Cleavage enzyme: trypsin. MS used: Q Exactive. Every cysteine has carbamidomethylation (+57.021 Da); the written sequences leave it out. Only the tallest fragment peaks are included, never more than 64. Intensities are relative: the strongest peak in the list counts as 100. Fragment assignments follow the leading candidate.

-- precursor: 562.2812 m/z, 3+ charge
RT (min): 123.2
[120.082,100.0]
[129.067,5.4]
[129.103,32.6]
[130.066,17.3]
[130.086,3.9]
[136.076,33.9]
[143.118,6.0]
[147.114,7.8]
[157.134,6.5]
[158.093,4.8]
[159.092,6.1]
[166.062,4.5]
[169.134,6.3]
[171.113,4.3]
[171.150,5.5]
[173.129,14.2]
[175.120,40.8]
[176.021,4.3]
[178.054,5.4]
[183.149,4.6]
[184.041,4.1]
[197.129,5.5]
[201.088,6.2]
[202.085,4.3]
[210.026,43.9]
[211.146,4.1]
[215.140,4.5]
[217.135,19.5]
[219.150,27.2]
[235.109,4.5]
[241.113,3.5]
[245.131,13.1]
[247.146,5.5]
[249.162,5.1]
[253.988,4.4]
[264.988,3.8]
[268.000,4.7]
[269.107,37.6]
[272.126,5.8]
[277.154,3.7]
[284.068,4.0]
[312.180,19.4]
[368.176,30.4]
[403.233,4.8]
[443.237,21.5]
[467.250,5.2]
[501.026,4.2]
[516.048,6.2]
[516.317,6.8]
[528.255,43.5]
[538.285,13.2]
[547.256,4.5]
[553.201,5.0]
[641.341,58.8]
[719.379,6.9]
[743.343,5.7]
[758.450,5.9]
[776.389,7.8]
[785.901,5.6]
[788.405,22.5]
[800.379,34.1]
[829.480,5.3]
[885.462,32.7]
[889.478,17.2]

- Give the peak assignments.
  imm. F (120.082), y5+ (641.341), y4+ (528.255), y1+ (175.120), b2+ (269.107), b7+ (800.379), y7+ (885.462), b3+ (368.176), y6+ (788.405), y7++ (443.237), PF-CO internal (217.135), y2+ (312.180), b5+ (538.285), PF internal (245.131), VA-CO internal (143.118), b4+ (467.250), y1-NH3+ (158.093), VA internal (171.113), a2+ (241.113)

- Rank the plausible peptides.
    MHVVAFDPFLSEHR (0.99)

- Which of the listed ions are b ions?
  b2, b3, b4, b5 and b7.

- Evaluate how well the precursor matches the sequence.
  The m/z calculates to 562.2803, so the error is +1.6 ppm.

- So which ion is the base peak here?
  mz=120.082; ion=imm. F; description=the immonium ion of phenylalanine